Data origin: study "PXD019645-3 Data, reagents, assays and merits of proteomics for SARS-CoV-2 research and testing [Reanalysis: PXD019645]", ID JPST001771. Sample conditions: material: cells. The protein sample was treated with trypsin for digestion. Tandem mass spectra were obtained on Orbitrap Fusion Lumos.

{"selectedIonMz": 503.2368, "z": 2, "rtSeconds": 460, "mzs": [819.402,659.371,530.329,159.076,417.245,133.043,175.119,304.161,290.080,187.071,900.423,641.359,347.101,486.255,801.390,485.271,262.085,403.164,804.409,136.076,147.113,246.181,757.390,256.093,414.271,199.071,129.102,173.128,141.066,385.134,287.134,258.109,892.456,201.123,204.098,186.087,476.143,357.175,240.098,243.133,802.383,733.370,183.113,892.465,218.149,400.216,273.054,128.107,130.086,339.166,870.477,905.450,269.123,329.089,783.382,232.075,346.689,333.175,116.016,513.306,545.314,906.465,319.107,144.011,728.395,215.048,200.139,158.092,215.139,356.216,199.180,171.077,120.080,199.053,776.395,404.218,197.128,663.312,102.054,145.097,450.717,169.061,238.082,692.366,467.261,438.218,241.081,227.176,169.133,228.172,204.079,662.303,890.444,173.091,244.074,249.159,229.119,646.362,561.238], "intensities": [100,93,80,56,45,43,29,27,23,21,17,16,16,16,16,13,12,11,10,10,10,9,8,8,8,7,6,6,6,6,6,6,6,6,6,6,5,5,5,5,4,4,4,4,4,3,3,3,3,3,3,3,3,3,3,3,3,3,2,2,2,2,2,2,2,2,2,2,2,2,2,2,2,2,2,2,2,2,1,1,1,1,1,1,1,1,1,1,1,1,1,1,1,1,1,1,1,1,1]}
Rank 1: DAC(+57.02)ELIER (near certain)
Molecular formula: C40H68N12O16S
Monoisotopic mass: 1004.4597 Da
Precursor mass error: -0.6 ppm
Cleavages seen: 7 of 7
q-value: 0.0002
Stretches of unproven order: none
Interpreted peaks: 819.402 -> y6, 659.371 -> y5, 530.329 -> y4, 159.076 -> a2, 417.245 -> y3, 133.043 -> imm(C(cam)), 175.119 -> y1, 304.161 -> y2, 290.080 -> int C(+57.02)E, 187.071 -> b2, 641.359 -> y5-18, 347.101 -> b3, 801.390 -> y6-18, 262.085 -> int C(+57.02)E-28, 403.164 -> int C(+57.02)EL, 287.134 -> y2-17, 476.143 -> b4, 243.133 -> int EL, 802.383 -> y6-17, 400.216 -> y3-17, 329.089 -> b3-18, 232.075 -> int AC(+57.02), 513.306 -> y4-17, 319.107 -> a3, 158.092 -> y1-17, 215.139 -> int EL-28, 356.216 -> int ELI, 199.180 -> int LI-28, 102.054 -> imm(E), 169.061 -> b2-18, 227.176 -> int LI, 204.079 -> int AC(+57.02)-28, 890.444 -> y7